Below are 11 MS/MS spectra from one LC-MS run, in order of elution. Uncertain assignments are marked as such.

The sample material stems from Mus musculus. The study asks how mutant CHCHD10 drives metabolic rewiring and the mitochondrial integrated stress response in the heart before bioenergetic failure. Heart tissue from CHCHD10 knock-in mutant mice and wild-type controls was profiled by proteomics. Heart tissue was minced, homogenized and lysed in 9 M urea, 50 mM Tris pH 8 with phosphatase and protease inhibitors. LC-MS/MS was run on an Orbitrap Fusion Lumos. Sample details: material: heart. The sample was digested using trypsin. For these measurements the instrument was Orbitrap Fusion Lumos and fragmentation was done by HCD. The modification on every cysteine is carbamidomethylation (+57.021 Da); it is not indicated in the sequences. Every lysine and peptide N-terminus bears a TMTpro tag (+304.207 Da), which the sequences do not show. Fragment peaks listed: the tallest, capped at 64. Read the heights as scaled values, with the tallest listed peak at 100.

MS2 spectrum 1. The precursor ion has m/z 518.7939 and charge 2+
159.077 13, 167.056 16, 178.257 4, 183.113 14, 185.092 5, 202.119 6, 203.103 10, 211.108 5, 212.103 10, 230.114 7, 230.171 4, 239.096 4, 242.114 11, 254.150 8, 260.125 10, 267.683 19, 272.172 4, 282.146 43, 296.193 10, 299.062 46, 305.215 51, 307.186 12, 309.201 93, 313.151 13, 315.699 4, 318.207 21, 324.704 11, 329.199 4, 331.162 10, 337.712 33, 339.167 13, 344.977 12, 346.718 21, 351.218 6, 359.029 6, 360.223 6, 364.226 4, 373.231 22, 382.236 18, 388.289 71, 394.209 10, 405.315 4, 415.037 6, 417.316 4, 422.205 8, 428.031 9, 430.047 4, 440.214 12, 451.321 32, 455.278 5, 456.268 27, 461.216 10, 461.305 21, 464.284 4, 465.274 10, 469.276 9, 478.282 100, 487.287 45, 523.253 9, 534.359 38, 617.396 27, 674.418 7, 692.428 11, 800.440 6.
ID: no confident match

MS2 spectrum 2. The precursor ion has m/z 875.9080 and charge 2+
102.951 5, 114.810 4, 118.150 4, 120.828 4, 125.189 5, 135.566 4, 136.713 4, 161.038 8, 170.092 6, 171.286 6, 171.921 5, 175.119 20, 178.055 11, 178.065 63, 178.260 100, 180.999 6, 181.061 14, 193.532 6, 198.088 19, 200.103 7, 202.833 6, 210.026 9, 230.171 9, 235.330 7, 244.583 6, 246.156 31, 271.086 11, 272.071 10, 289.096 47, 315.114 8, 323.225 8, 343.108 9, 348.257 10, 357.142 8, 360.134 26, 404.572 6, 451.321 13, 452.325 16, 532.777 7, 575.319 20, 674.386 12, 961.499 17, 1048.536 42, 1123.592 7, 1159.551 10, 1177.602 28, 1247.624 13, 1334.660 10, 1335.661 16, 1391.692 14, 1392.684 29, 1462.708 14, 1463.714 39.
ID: no confident match

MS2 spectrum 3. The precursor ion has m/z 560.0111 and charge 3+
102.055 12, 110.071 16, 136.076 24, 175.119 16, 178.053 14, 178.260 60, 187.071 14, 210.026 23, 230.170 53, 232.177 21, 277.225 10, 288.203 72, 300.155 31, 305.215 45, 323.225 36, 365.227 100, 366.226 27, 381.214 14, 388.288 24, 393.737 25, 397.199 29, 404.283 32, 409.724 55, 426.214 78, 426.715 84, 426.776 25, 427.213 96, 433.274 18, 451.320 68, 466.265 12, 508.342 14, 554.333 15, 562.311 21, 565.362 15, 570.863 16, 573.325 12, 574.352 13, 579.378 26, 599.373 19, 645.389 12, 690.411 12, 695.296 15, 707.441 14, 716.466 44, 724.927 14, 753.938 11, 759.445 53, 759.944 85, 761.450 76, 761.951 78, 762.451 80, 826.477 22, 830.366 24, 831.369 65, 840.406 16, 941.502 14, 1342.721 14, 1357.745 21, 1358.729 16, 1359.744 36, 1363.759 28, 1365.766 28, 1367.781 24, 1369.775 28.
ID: none found

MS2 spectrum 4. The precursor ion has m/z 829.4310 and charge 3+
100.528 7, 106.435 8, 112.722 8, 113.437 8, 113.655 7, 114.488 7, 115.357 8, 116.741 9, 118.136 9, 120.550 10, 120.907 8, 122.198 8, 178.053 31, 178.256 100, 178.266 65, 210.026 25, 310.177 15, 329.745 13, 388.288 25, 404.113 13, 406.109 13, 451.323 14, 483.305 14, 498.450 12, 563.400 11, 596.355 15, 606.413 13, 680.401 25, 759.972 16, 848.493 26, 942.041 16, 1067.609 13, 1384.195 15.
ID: none found

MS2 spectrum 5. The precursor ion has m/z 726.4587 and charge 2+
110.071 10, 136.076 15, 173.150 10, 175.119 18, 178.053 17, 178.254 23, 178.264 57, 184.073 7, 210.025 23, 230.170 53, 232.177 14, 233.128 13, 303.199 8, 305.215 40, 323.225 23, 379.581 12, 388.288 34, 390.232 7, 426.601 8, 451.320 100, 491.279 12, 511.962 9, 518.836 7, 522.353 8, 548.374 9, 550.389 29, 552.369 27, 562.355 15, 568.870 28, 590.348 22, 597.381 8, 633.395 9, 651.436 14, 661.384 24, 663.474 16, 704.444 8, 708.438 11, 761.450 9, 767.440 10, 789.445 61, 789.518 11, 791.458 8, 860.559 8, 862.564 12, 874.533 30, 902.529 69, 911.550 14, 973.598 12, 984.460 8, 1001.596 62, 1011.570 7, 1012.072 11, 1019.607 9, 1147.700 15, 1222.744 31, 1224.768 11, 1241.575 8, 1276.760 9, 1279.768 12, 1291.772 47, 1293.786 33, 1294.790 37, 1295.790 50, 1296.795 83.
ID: EVGAQLVK
Est. probability: 50%
Alternative assignments: NLEQLVK, 5%
Different peptides fit this precursor.
Fragment assignments for the first candidate:
110.071 10 "?", 136.076 15 "?", 173.150 10 "?", 175.119 18 "?", 178.053 17 "?", 178.254 23 "?", 178.264 57 "?", 184.073 7 "?", 210.025 23 "?", 230.170 53 "?", 232.177 14 "?", 233.128 13 "?", 303.199 8 "?", 305.215 40 "cleaved tag", 323.225 23 "?", 379.581 12 "?", 388.288 34 "?", 390.232 7 "?", 426.601 8 "?", 451.320 100 "y1", 491.279 12 "?", 511.962 9 "?", 518.836 7 "?", 522.353 8 "?", 548.374 9 "?", 550.389 29 "y2", 552.369 27 "?", 562.355 15 "a3", 568.870 28 "?", 590.348 22 "b3", 597.381 8 "?", 633.395 9 "a4", 651.436 14 "?", 661.384 24 "b4", 663.474 16 "y3", 704.444 8 "?", 708.438 11 "?", 761.450 9 "a5", 767.440 10 "?", 789.445 61 "b5", 789.518 11 "?", 791.458 8 "?", 860.559 8 "?", 862.564 12 "y5", 874.533 30 "a6", 902.529 69 "b6", 911.550 14 "?", 973.598 12 "a7", 984.460 8 "?", 1001.596 62 "b7", 1011.570 7 "?", 1012.072 11 "?", 1019.607 9 "?", 1147.700 15 "?", 1222.744 31 "?", 1224.768 11 "?", 1241.575 8 "?", 1276.760 9 "?", 1279.768 12 "?", 1291.772 47 "?", 1293.786 33 "?", 1294.790 37 "?", 1295.790 50 "?", 1296.795 83 "?".

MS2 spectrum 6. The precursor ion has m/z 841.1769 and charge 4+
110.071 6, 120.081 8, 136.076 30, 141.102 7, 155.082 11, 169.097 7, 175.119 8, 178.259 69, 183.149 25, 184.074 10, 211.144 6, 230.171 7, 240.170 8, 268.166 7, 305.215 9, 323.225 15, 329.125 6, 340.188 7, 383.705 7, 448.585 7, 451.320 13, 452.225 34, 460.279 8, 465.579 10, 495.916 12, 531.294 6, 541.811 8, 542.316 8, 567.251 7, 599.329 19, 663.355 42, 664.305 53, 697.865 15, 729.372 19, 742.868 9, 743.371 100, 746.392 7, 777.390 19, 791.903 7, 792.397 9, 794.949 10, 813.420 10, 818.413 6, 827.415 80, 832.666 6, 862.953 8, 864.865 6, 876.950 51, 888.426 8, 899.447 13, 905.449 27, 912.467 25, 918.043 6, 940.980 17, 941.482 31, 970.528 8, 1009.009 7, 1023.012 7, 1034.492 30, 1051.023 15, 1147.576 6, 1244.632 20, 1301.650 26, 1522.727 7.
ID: unassigned

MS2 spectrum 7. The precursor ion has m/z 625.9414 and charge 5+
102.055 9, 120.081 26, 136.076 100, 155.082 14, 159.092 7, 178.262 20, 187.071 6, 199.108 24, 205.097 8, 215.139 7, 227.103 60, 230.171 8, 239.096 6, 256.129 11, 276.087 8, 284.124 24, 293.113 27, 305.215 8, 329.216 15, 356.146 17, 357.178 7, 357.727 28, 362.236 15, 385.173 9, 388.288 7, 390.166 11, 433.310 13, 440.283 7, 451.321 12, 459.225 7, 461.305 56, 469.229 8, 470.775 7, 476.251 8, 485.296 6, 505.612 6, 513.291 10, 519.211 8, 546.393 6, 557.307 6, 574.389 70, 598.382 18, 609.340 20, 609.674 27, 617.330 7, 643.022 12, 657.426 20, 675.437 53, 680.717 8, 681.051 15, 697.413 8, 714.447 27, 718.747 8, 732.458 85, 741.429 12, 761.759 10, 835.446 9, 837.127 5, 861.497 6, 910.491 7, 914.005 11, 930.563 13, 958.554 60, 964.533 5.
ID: not identified

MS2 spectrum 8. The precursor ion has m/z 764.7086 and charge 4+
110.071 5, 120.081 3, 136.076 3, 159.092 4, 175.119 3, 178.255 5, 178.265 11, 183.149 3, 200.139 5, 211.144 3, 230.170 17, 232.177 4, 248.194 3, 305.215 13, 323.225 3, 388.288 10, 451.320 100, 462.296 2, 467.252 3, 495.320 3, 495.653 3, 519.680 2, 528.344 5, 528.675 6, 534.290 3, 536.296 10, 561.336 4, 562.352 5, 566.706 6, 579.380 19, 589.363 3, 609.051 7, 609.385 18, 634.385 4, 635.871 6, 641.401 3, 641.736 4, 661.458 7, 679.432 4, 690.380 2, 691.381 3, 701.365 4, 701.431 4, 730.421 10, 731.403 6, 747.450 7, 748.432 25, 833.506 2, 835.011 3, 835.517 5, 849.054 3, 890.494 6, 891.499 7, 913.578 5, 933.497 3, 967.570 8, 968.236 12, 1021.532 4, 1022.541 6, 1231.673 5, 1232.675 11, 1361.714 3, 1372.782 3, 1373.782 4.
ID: KADKQVLEPLMSLEVTVSR
Est. probability: 90%
Fragment assignments:
110.071 5 "?", 120.081 3 "?", 136.076 3 "?", 159.092 4 "?", 175.119 3 "y1", 178.255 5 "?", 178.265 11 "?", 183.149 3 "?", 200.139 5 "?", 211.144 3 "?", 230.170 17 "?", 232.177 4 "?", 248.194 3 "?", 305.215 13 "cleaved tag", 323.225 3 "?", 388.288 10 "?", 451.320 100 "?", 462.296 2 "b3²⁺", 467.252 3 "?", 495.320 3 "b5³⁺", 495.653 3 "b5³⁺+i", 519.680 2 "?", 528.344 5 "b6³⁺", 528.675 6 "b6³⁺+i", 534.290 3 "?", 536.296 10 "?", 561.336 4 "y5", 562.352 5 "?", 566.706 6 "?", 579.380 19 "?", 589.363 3 "?", 609.051 7 "b8³⁺", 609.385 18 "?", 634.385 4 "?", 635.871 6 "?", 641.401 3 "b9³⁺", 641.736 4 "b9³⁺+i", 661.458 7 "?", 679.432 4 "?", 690.380 2 "y6", 691.381 3 "?", 701.365 4 "?", 701.431 4 "?", 730.421 10 "?", 731.403 6 "?", 747.450 7 "?", 748.432 25 "?", 833.506 2 "?", 835.011 3 "?", 835.517 5 "?", 849.054 3 "?", 890.494 6 "y8", 891.499 7 "y8+i", 913.578 5 "?", 933.497 3 "?", 967.570 8 "?", 968.236 12 "?", 1021.532 4 "y9", 1022.541 6 "?", 1231.673 5 "y11", 1232.675 11 "?", 1361.714 3 "?", 1372.782 3 "?", 1373.782 4 "?".

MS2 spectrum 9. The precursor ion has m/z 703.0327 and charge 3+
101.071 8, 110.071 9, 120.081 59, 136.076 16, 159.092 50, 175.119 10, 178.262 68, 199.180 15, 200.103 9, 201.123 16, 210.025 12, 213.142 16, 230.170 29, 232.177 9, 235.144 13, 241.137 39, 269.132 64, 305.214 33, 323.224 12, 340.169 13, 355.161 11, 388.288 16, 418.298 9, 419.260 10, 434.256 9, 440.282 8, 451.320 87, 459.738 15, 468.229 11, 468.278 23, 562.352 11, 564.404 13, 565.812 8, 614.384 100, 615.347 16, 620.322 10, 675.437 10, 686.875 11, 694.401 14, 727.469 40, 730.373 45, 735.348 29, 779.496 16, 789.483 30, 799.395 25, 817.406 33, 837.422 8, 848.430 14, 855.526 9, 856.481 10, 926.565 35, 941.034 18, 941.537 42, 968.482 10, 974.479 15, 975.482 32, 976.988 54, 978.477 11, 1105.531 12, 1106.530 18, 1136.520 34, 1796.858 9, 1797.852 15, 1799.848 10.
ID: none found

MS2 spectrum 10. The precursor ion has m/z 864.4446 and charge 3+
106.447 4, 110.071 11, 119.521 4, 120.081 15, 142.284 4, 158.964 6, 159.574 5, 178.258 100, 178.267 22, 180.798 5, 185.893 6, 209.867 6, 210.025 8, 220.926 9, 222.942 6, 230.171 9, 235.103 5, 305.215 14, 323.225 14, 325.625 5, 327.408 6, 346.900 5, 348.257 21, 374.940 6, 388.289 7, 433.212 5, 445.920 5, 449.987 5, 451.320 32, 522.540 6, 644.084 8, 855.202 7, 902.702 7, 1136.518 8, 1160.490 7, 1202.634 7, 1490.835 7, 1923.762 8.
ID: no peptide assigned

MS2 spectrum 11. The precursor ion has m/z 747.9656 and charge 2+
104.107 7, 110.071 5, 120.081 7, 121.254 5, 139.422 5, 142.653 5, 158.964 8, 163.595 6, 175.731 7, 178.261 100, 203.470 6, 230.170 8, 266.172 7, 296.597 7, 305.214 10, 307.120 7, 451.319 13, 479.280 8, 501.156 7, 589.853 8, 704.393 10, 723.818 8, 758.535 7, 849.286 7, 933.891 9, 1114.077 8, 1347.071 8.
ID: unknown